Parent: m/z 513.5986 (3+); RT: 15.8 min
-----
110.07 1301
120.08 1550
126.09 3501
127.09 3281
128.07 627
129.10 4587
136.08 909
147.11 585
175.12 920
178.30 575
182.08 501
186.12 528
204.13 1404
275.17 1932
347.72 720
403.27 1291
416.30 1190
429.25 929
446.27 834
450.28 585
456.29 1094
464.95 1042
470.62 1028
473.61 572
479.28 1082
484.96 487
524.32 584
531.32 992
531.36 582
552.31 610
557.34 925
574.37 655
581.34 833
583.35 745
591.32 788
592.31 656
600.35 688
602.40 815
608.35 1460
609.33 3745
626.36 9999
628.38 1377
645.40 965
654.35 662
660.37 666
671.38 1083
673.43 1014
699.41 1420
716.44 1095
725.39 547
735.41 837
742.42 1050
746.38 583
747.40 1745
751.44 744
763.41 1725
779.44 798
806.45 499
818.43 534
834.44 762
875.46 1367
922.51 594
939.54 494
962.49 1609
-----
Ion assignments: 175.12 y1 | 416.30 y3 | 531.32 y4 | 660.37 y5 | 747.40 y6 | 818.43 y7 | 875.46 y8 | 962.49 y9 | 120.08 imm(F)
Best candidate: KVDSFSGASEDKLR
Probability: 90%
Molecular formula: C65H107N19O24
Calculated monoisotopic mass: 1537.7736 Da
Error: +0.2 ppm
Cleavages seen: 8 of 13
Protein: Thioredoxin (O3P69_016429, L7XAL0)
Neutral mass: 1537.774 Da
Stretches of unproven order: K1-F5, K12-L13

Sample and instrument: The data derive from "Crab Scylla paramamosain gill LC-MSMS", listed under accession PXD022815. The sample derives from Scylla paramamosain. Digestion: trypsin. Recorded with HCD fragmentation (instrument: Orbitrap Fusion Lumos).